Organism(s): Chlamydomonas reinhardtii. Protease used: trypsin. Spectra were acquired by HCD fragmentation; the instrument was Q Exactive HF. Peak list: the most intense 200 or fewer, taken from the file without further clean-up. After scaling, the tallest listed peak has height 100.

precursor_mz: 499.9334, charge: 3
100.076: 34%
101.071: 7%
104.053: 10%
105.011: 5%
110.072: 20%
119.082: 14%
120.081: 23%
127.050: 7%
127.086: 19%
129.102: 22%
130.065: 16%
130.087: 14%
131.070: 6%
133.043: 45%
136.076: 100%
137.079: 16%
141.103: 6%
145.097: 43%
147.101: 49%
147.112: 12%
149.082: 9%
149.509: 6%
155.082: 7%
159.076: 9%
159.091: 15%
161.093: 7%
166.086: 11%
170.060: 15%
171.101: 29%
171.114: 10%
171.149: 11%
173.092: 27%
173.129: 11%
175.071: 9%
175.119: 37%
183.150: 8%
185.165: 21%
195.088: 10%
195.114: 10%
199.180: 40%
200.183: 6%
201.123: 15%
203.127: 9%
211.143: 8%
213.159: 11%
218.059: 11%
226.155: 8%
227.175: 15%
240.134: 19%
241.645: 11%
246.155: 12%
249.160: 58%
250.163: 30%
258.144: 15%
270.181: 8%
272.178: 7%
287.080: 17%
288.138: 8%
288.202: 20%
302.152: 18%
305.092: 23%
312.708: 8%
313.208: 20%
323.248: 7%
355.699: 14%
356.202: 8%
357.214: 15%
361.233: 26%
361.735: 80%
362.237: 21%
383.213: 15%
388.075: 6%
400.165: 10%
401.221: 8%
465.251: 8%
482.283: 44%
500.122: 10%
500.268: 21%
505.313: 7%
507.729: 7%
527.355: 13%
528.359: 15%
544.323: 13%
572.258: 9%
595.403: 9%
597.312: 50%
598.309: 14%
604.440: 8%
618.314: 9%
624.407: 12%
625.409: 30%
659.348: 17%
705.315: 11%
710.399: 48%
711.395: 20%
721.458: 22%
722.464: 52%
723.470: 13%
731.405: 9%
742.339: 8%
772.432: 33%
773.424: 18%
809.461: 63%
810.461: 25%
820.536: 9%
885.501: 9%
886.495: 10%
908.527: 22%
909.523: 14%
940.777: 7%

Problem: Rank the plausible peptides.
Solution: ATC[Carbamidomethyl]GSLVVIDVHAR
Match probability: 99%

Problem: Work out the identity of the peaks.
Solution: 175.119 y1, 246.155 y2, 383.213 y3, 482.283 y4, 241.645 y4^2+, 597.312 y5, 710.399 y6, 355.699 y6^2+, 809.461 y7, 908.527 y8, 173.092 b2, 465.251 y4-NH3, 155.082 b2-H2O, 145.097 a2, 240.134 int GSL-H2O, 258.144 int GSL, 287.080 int C[Carbamidomethyl]GS-H2O, 305.092 int C[Carbamidomethyl]GS, 357.214 int GSLV, 110.072 imm(H), 133.043 imm(C(cam)), 356.202 y6^2+ iso1, 711.395 y6 iso1, 810.461 y7 iso1, 909.523 y8 iso1

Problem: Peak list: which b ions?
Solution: b2.

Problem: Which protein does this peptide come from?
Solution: Dynein axonemal heavy chain 7 (CHLRE_02g141606v5, A0A2K3E486), residues 1353 to 1366; it is shared, with other genes numbering 1.

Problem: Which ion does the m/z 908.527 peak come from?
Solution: The annotation at m/z 908.527 is y8, which stands for the last 8 residues (VVIDVHAR), charge 1+.

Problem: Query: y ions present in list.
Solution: y1, y2, y3, y4, y5, y6, y7 and y8.